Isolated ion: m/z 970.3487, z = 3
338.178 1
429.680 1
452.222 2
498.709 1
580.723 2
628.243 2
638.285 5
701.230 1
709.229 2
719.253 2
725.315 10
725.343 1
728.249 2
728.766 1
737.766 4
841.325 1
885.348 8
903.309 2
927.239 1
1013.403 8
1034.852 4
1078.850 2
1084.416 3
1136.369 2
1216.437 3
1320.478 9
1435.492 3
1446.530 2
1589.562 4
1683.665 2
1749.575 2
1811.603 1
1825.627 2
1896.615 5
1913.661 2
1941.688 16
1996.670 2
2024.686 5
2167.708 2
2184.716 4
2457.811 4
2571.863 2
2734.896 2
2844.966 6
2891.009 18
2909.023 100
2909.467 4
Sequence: WEHC[+57.0215]DIQDC[+57.0215]TEDC[+57.0215]M[+15.9949]QC[+57.0215]SGENYR (confident, 99%)
Modifications: carbamidomethylation on C4, carbamidomethylation on C9, carbamidomethylation on C13, oxidation on M14 and carbamidomethylation on C16
Molecular formula: C113H165N35O46S5
Calculated mass: 2908.0251 Da
Mass error: -0.3 ppm
Order not shown by the fragments: W1-D5, Q7-D8, C9-E11, G18-E19
Ion assignments:
2909.023 → parent
725.315 → y6
1320.478 → y10
885.348 → y7
1013.403 → y8
1896.615 → b14
638.285 → y5
2024.686 → b15
1034.852 → y16(2+)
2457.811 → b19
2184.716 → b16
1589.562 → b12
737.766 → b11(2+)
1435.492 → y11
1084.416 → b8
1749.575 → b13
452.222 → y3
2571.863 → b20
1136.369 → b17(2+)
1996.670 → a15
2734.896 → b21
1825.627 → y14
2167.708 → b16-NH3
580.723 → y9(2+)
728.249 → b5
728.766 → b11-H2O(2+)
338.178 → y2
841.325 → b6

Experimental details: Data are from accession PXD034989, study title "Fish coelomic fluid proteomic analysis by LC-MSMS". Digestion: trypsin. The instrument was timsTOF Pro.